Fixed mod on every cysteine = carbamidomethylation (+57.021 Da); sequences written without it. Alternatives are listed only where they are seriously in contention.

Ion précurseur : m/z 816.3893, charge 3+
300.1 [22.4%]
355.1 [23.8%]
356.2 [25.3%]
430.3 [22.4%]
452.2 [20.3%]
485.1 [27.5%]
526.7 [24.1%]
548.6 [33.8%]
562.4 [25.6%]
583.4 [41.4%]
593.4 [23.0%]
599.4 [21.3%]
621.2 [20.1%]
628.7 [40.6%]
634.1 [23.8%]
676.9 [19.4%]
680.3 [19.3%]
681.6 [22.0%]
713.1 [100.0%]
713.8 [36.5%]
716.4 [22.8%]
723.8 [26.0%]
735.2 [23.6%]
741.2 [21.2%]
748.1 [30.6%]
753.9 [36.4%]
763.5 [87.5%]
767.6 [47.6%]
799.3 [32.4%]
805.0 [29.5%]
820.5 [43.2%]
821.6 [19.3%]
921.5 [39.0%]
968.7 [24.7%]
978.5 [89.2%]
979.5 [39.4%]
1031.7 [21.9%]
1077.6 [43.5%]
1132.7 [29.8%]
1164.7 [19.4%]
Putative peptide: LADSDGKEHVACSVGTGPVDAAYK
Match confidence: 90%
PTMs: only the fixed ones; Formula: C103H163N29O38S; Theoretical neutral mass: 2446.1435 Da; Explained intensity: 40%; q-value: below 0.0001; Precursor neutral mass: 2446.146 Da; Order taken from the database: L1-D3, S4-H9, A11-C12, P18-K24
Fragment annotation:
300.1,b3
526.7,b10++
562.4,b11++ or b17+++
676.9,b13-H2O++
735.2,b14++
748.1,y15++
763.5,y7
820.5,y8
821.6,y8 M+1
921.5,y9
978.5,y10
979.5,y10 M+1
1077.6,y11
1164.7,y12

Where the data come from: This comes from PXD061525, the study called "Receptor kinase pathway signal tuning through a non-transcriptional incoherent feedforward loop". Sample species: Arabidopsis thaliana. The study asks how CLE45 peptide signalling through the receptor kinase BAM3 regulates its downstream effector MAKR5 in Arabidopsis vascular development. MAKR5-GFP was immunoprecipitated from wild-type or bam3-2 backgrounds after mock or CLE45 treatment in three experiments (roots, seedlings, VISUAL-assay cotyledons). Interactors and MAKR5 phosphorylation were analysed by LC-MS/MS. The sample: treatment: CLE45 peptide; material: roots; dose: 20 nM; time: 3 h treatment; extract: anti-GFP immunoprecipitate, gel lane 15-250 kDa. Digestion: trypsin. MS/MS acquired on Orbitrap Fusion. Fragment m/z values are accurate only to about 0.5.